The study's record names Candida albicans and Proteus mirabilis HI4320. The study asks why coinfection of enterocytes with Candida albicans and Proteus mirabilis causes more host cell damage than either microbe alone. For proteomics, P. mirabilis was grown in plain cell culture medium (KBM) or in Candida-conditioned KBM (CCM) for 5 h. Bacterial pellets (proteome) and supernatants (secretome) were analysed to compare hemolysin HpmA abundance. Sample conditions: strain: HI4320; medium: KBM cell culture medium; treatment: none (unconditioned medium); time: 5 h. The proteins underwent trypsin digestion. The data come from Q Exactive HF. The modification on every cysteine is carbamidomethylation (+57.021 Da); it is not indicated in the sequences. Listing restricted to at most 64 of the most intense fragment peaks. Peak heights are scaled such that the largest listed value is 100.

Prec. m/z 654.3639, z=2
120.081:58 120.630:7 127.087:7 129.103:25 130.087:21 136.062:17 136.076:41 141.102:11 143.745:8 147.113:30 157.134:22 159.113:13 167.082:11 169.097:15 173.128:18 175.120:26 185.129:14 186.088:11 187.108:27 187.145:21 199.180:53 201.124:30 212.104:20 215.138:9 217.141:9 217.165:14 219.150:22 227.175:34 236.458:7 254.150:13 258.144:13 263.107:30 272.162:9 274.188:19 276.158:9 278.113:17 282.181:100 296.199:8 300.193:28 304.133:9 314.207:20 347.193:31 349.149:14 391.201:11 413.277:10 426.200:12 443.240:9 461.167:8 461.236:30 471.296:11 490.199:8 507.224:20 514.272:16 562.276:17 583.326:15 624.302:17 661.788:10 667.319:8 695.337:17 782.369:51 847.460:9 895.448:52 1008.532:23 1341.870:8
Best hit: VSIIISAYNAEK [firm]
Mods: none
Precursor mass error: -0.0 ppm
Bonds covered: 10 of 11
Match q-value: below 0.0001
Protein match: Glycosyl transferase (PMI3195, B4F151)
Location: 9-20
Organism: Proteus mirabilis
Explained peaks:
mz,ion
129.103,y1-H2O
130.087,y1-NH3
136.076,imm Y
147.113,y1
159.113,a2
169.097,b2-H2O
173.128,int SI-CO
186.088,int NA
187.108,b2
199.180,int II-CO
201.124,int SI
227.175,int II
254.150,int ISA-H2O
258.144,y2-H2O
272.162,int ISA
276.158,y2
278.113,int YN
282.181,b3-H2O
296.199,int SII-H2O
300.193,b3
314.207,int SII
347.193,y3
349.149,int AYN
413.277,b4
461.236,y4
624.302,y5
695.337,y6
782.369,y7
895.448,y8
1008.532,y9